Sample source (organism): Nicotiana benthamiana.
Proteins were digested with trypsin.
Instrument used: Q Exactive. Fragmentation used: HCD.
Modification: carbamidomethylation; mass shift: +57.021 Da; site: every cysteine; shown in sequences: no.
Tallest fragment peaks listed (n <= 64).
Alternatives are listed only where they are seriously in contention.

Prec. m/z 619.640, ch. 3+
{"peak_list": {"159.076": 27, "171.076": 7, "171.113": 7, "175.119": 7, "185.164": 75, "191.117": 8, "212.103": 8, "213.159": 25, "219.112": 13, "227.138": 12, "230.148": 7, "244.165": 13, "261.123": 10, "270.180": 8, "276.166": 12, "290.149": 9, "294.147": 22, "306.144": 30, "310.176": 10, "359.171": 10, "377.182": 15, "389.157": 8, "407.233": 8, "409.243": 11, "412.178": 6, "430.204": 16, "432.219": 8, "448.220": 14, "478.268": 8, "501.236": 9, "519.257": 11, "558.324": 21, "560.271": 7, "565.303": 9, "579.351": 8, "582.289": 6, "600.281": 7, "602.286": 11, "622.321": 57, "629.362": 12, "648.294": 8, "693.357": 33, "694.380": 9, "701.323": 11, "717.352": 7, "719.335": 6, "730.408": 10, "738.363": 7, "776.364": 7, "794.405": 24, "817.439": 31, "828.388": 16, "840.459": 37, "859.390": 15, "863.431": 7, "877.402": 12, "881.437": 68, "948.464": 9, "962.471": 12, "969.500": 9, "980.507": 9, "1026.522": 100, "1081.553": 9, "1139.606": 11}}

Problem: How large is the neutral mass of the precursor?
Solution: The expression (m/z − 1.00728) × 3 evaluates to 1855.898 Da.

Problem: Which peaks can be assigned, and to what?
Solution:
- 294.147: y2 +M(+15.99)K
- 407.233: y3 +I
- 478.268: y4 +A
- 565.303: y5 +S
- 622.321: y6 +G
- 693.357: y7 +A
- 794.405: y8 +T
- 881.437: y9 +S
- 980.507: y10 +V
- 1081.553: y11 +T
- 159.076: b2 +SA
- 306.144: b3 +F
- 377.182: b4 +A
- 448.220: b5 +A
- 519.257: b6 +A
- 648.294: b7 +E
- 877.402: b9 +QT
- 230.148: y2-CH4SO
- 558.324: y6-CH4SO
- 629.362: y7-CH4SO
- 730.408: y8-CH4SO
- 817.439: y9-CH4SO
- 863.431: y9-H2O
- 432.219: y9-H2O 2+
- 359.171: b4-H2O
- 430.204: b5-H2O
- 859.390: b9-H2O
- 191.117: internal-AF-CO
- 219.112: internal-AF
- 290.149: internal-AFA

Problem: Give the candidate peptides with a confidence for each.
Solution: SAFAAAEQTVSTAGSAIM(+15.99)K (confident, 99%)
Probable second peptide in the scan: VLGEGGFGIVYK [z=2] - b2 213.159, b3 270.180, y2 310.176, y3 409.243, y5 579.351, b8 717.352, y8 840.459, y9 969.500, y10 1026.522, y11 1139.606